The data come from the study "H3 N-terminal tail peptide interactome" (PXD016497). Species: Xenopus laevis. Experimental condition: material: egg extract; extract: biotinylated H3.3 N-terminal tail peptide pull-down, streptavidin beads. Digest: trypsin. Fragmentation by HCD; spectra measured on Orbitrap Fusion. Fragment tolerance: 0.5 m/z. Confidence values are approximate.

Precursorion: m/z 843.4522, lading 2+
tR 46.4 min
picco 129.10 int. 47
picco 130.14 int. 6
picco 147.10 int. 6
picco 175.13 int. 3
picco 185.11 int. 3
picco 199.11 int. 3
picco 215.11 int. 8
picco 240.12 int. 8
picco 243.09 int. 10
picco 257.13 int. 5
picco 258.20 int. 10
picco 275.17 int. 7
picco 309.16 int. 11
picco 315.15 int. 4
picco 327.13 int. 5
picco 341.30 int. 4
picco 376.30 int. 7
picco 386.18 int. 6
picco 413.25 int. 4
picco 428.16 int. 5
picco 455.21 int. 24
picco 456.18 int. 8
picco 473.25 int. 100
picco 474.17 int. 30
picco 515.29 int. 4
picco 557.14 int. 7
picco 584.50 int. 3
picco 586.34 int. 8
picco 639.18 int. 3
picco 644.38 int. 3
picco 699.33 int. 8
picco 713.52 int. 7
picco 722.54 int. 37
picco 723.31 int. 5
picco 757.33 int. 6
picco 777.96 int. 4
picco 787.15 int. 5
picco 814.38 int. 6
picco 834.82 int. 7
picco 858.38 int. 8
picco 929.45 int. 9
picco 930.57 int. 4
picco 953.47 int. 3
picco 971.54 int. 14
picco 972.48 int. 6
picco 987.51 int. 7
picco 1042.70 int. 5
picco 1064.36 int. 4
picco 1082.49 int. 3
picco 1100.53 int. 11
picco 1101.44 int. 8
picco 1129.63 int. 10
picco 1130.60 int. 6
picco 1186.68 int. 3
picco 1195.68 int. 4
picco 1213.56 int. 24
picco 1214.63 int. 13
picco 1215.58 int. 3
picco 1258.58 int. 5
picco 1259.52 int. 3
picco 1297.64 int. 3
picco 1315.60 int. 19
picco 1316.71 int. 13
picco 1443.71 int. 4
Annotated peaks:
147.10,y1
275.17,y2
376.30,y3
473.25,y4
586.34,y5
699.33,y6
814.38,y7
929.45,y8
1129.63,y10
1258.58,y11
1315.60,y12
1443.71,y13
722.54,y13 2+
243.09,b2
428.16,b4
557.14,b5
644.38,b6
757.33,b7
987.51,b9
1100.53,b10
1213.56,b11
129.10,y1-H2O
257.13,y2-H2O
258.20,y2-NH3
455.21,y4-H2O
1297.64,y12-H2O
1082.49,b10-H2O
1195.68,b11-H2O
215.11,a2
474.17,y4 M+1
930.57,y8 M+1
1101.44,b10 M+1
1130.60,y10 M+1
1214.63,b11 M+1
1259.52,y11 M+1
1316.71,y12 M+1
Plausible peptides:
1) LEKGESIDDLIPTQK, probability 99%
Modifications: none; Monoisotopic mass: 1684.8883 Da; Mass error: +0.9 ppm; Bond coverage: 13 of 14